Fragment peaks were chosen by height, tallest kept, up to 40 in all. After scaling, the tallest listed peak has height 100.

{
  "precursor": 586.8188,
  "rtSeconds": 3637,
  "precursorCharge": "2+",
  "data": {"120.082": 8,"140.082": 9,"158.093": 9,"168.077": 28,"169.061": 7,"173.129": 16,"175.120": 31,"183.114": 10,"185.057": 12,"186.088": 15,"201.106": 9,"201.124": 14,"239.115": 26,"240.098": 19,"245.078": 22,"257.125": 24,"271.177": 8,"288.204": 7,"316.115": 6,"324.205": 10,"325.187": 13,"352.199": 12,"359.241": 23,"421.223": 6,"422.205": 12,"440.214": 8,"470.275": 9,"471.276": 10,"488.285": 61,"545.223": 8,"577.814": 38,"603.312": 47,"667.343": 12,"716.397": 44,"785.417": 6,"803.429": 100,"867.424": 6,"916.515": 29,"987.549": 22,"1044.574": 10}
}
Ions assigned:
  158.093 a2+
  168.077 b2-H2O+
  169.061 b2-NH3+
  173.129 int. LS-CO
  175.120 y1+
  183.114 int. LS-H2O
  186.088 b2+
  201.124 int. LS
  239.115 b3-H2O+
  240.098 b3-NH3+
  245.078 int. DE
  257.125 b3+
  271.177 y2-NH3+
  288.204 y2+
  316.115 int. DEA
  352.199 b4-H2O+
  359.241 y3+
  440.214 b5-NH3+
  470.275 y4-H2O+
  488.285 y4+
  577.814 prec-H2O++
  603.312 y5+
  667.343 b7-H2O+
  716.397 y6+
  785.417 y7-H2O+
  803.429 y7+
  867.424 b9-H2O+
  916.515 y8+
  987.549 y9+
  1044.574 y10+
Hits:
1. QGALSLDEALR - 99%
Mods: none; Source protein: Archaemetzincin-1 (AMZ1, Q400G9); Precursor neutral mass: 1171.623 Da; Order taken from the database: none

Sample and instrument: Organism of origin: Homo sapiens. For these spectra the fragmentation method was HCD.